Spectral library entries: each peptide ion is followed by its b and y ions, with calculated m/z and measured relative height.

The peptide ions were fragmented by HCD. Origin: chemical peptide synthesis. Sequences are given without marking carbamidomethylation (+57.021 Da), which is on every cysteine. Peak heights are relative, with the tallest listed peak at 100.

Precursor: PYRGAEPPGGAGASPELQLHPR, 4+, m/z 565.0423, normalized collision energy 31
- 175.119	4 (y1+)
- 205.119	2 (y3++)
- 261.123	1 (b2+)
- 261.661	2 (y4++)
- 272.172	35 (y2+)
- 273.145	4 (b5++)
- 325.690	2 (y5++)
- 330.522	3 (y8+++)
- 337.666	17 (b6++)
- 359.533	1 (y9+++)
- 382.232	5 (y6++)
- 383.212	1 (y10+++)
- 386.193	100 (b7++)
- 409.231	22 (y3+)
- 417.224	2 (b3+)
- 434.719	11 (b8++)
- 446.754	1 (y7++)
- 463.230	9 (b9++)
- 474.246	1 (b4+)
- 491.741	16 (b10++)
- 495.280	36 (y8++)
- 496.264	17 (y15+++)
- 522.315	18 (y4+)
- 527.259	9 (b11++)
- 528.615	46 (y16+++)
- 538.796	18 (y9++)
- 545.283	7 (b5+)
- 555.770	11 (b12++)
- 574.315	3 (y10++)
- 591.289	6 (b13++)
- 602.825	16 (y11++)
- 634.805	5 (b14++)
- 638.344	5 (y12++)
- 650.373	17 (y5+)
- 666.855	8 (y13++)
- 674.326	82 (b6+)
- 683.331	1 (b15++)
- 695.365	18 (y14++)
- 743.892	35 (y15++)
- 747.852	4 (b16++)
- 763.457	10 (y6+)
- 771.378	12 (b7+)
- 792.418	4 (y16++)
- 804.394	1 (b17++)
- 868.424	1 (b18++)
- 868.431	1 (b8+)
- 892.500	3 (y7+)
- 925.453	3 (b9+)
- 982.474	4 (b10+)
- 989.553	19 (y8+)
- 1053.511	1 (b11+)
- 1076.585	6 (y9+)
- 1147.622	1 (y10+)
- 1181.570	1 (b13+)
- 1204.643	2 (y11+)
- 1268.602	1 (b14+)

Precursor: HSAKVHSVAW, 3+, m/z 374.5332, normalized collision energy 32
- 205.097	100 (y1+)
- 225.098	90 (b2+)
- 276.134	15 (y2+)
- 296.135	12 (b3+)
- 330.682	19 (b6++)
- 374.198	26 (b7++)
- 423.733	19 (b8++)
- 424.230	13 (b4+)
- 459.251	10 (b9++)
- 523.299	25 (b5+)
- 660.358	6 (b6+)

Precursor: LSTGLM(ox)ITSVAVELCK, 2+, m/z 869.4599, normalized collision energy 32
- 147.113	12 (y1+)
- 201.123	11 (b2+)
- 307.143	44 (y2+)
- 359.193	21 (b4+)
- 420.228	38 (y3+)
- 472.277	10 (b5+)
- 549.270	39 (y4+)
- 619.312	14 (b6+)
- 648.339	25 (y5+)
- 719.376	41 (y6+)
- 732.396	3 (b7+)
- 818.444	18 (y7+)
- 905.476	48 (y8+)
- 1006.524	100 (y9+)
- 1119.608	53 (y10+)
- 1266.643	28 (y11+)
- 1379.727	4 (y12+)
- 1436.749	7 (y13+)

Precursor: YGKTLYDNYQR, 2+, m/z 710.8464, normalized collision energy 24
- 175.119	5 (y1+)
- 303.178	4 (y2+)
- 349.187	40 (b3+)
- 450.235	38 (b4+)
- 563.319	33 (b5+)
- 580.284	32 (y4+)
- 600.804	63 (y9++)
- 629.315	34 (y10++)
- 695.311	43 (y5+)
- 726.382	17 (b6+)
- 841.409	16 (b7+)
- 858.374	94 (y6+)
- 971.458	61 (y7+)
- 1072.506	100 (y8+)
- 1246.574	3 (b10+)

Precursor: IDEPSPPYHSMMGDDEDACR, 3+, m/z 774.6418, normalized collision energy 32
- 175.119	8 (y1+)
- 229.118	44 (b2+)
- 335.150	2 (y2+)
- 358.161	12 (b3+)
- 406.187	22 (y3+)
- 521.214	9 (y4+)
- 650.256	15 (y5+)
- 712.255	10 (y12++)
- 765.283	13 (y6+)
- 793.787	3 (y13++)
- 842.313	12 (y14++)
- 880.310	4 (y7+)
- 890.840	100 (y15++)
- 934.356	13 (y16++)
- 937.332	19 (y8+)
- 982.882	10 (y17++)
- 1068.372	11 (y9+)
- 1104.917	3 (y19++)
- 1199.413	9 (y10+)
- 1286.445	20 (y11+)
- 1423.504	7 (y12+)
- 1586.567	5 (y13+)
- 1683.620	7 (y14+)

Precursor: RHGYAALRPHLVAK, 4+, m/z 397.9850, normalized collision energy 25
- 147.113	21 (y1+)
- 147.587	20 (b2++)
- 159.113	1 (y3++)
- 176.098	10 (b3++)
- 215.655	2 (y4++)
- 218.150	20 (y2+)
- 257.630	21 (b4++)
- 274.177	1 (y7+++)
- 293.148	14 (b5++)
- 294.167	11 (b2+)
- 309.175	2 (b8+++)
- 311.871	1 (y8+++)
- 317.218	10 (y3+)
- 328.667	3 (b6++)
- 332.711	1 (y6++)
- 335.550	7 (y9+++)
- 351.189	36 (b3+)
- 359.229	12 (y10+++)
- 387.213	20 (b10+++)
- 410.761	3 (y7++)
- 413.584	3 (y11+++)
- 424.907	20 (b11+++)
- 430.302	4 (y4+)
- 432.591	3 (y12+++)
- 457.930	9 (b12+++)
- 463.259	3 (b8++)
- 467.303	18 (y8++)
- 478.277	1 (y13+++)
- 481.609	9 (b13+++)
- 502.822	53 (y9++)
- 511.786	3 (b9++)
- 514.252	18 (b4+)
- 538.340	80 (y10++)
- 580.315	100 (b10++)
- 585.289	9 (b5+)
- 619.872	9 (y11++)
- 636.857	32 (b11++)
- 648.383	9 (y12++)
- 656.326	2 (b6+)
- 664.414	4 (y6+)
- 686.391	4 (b12++)
- 769.410	1 (b7+)

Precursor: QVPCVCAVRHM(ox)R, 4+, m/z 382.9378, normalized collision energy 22
- 175.119	3 (y1+)
- 228.134	6 (b2+)
- 308.161	2 (y4++)
- 315.822	11 (y7+++)
- 325.187	1 (b3+)
- 348.845	2 (y8+++)
- 357.695	9 (y5++)
- 393.214	48 (y6++)
- 402.188	3 (y9+++)
- 434.539	100 (y10+++)
- 459.213	1 (y3+)
- 473.229	90 (y7++)
- 485.218	12 (b4+)
- 522.763	19 (y8++)
- 584.286	4 (b5+)
- 602.778	12 (y9++)
- 651.305	6 (y10++)

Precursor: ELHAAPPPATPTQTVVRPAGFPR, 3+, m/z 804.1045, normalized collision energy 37
- 175.119	19 (y1+)
- 272.172	18 (y2+)
- 380.193	100 (b3+)
- 451.230	44 (b4+)
- 522.267	29 (b5+)
- 713.402	23 (y13++)
- 799.444	19 (y15++)
- 847.970	41 (y16++)
- 896.497	83 (y17++)
- 945.023	89 (y18++)
- 1016.060	25 (y20++)

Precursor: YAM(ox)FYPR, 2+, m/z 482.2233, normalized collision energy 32
- 175.119	13 (y1+)
- 235.108	33 (b2+)
- 272.172	42 (y2+)
- 365.173	12 (y5++)
- 382.143	15 (b3+)
- 400.692	5 (y6++)
- 435.235	34 (y3+)
- 529.212	2 (b4+)
- 582.303	100 (y4+)
- 729.339	48 (y5+)
- 800.376	31 (y6+)

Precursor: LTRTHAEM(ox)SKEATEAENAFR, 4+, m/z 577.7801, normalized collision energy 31
- 175.119	36 (y1+)
- 186.124	5 (b3++)
- 215.139	29 (b2+)
- 305.177	20 (b5++)
- 322.187	24 (y2+)
- 340.696	20 (b6++)
- 393.224	40 (y3+)
- 405.217	24 (b7++)
- 457.894	12 (b12+++)
- 478.735	13 (b8++)
- 491.577	11 (b13+++)
- 507.267	100 (y4+)
- 522.251	13 (b9++)
- 534.591	19 (b14+++)
- 558.270	24 (b15+++)
- 569.262	28 (y10++)
- 586.298	16 (b10++)
- 601.284	16 (b16+++)
- 609.347	29 (b5+)
- 633.310	8 (y11++)
- 636.310	80 (y5+)
- 650.819	22 (b11++)
- 680.384	11 (b6+)
- 686.338	26 (b12++)
- 707.347	98 (y6+)
- 732.343	10 (y19+++)
- 736.862	14 (b13++)
- 750.343	12 (y13++)
- 801.383	25 (b14++)
- 814.865	5 (y14++)
- 836.390	33 (y7+)
- 836.902	22 (b15++)
- 850.383	8 (y15++)
- 901.423	7 (b16++)
- 937.437	9 (y8+)
- 969.437	5 (y17++)
- 1008.474	13 (y9+)
- 1137.517	6 (y10+)